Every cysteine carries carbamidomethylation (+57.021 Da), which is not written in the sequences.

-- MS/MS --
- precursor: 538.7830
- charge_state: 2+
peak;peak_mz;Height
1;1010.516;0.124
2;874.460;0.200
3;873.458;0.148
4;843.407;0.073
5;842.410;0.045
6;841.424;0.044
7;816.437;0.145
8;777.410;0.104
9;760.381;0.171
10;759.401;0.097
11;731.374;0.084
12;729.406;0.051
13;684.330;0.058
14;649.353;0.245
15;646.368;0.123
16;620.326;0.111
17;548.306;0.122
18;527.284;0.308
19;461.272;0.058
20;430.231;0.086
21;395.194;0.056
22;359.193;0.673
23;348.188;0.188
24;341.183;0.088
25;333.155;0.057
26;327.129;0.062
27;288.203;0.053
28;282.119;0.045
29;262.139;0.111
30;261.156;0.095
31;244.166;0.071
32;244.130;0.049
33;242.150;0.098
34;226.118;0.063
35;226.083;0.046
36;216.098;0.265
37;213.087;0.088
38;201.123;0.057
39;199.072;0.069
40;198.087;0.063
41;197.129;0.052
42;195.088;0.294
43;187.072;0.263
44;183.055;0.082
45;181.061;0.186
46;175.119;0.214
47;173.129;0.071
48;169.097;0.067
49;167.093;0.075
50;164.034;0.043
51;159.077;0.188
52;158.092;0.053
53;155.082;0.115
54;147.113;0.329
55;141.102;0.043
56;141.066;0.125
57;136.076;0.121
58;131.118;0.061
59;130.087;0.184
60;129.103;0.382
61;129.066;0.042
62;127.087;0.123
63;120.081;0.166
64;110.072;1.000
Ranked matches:
* GELQTSLSNK, low
* GEIQTSLSNK, low
Leucine and isoleucine cannot be told apart here.
Neutral mass: 1075.551 Da
Annotated peaks (top candidate):
147.113,y1
261.156,y2
348.188,y3
461.272,y4
548.306,y5
649.353,y6
777.410,y7
187.072,b2
129.103,y1-H2O
130.087,y1-NH3
244.130,y2-NH3
759.401,y7-H2O
760.381,y7-NH3
159.077,a2
430.231,int(LQTS)

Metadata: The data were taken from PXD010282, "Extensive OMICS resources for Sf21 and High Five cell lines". The study covers Spodoptera frugiperda and Trichoplusia ni. Sample conditions: strain: Sf21; material: cells; extract: tryptic peptides, high pH reversed-phase prefractionated; method: MaxQuant Andromeda peak list, HCD FTMS. Protein digestion was performed with trypsin. The peak lists were processed by MaxQuant, which moves fragments of known charge to their 1+ m/z.